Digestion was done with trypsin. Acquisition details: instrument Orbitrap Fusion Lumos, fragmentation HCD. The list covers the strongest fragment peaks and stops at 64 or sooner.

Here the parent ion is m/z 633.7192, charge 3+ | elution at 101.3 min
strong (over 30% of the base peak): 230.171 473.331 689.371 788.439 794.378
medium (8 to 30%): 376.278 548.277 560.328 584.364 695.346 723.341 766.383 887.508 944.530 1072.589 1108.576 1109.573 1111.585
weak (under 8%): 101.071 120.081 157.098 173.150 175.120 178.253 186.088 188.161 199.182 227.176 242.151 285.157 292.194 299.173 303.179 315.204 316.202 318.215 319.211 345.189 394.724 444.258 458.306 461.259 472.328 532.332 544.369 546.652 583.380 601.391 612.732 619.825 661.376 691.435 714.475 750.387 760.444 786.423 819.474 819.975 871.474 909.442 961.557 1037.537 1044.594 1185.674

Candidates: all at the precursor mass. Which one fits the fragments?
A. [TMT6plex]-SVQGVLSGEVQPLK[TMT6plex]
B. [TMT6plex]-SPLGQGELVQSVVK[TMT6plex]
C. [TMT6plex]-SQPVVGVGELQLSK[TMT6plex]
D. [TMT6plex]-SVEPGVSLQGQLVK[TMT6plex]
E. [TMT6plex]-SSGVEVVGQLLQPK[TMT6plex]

Selected: E, [TMT6plex]-SSGVEVVGQLLQPK[TMT6plex]. Ion matches (b and y): 3 for A, 2 for B, 1 for C, 1 for D and 12 for E.

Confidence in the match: confident
Annotation:
mz,ion
376.28,y1
473.33,y2
601.39,y3
714.48,y4
461.26,b3
560.33,b4
689.37,b5
788.44,b6
887.51,b7
944.53,b8
1072.59,b9
1185.67,b10
583.38,y3-18
584.36,y3-17
532.33,a4
661.38,a5
760.44,a6
1044.59,a9
157.10,int(GV)
186.09,int(GQ)
199.18,int(LL-28)
227.18,int(LL)
242.15,int(QL)
285.16,int(VGQ)
299.17,int(GQL)
101.07,Imm-Q
230.17,whole tag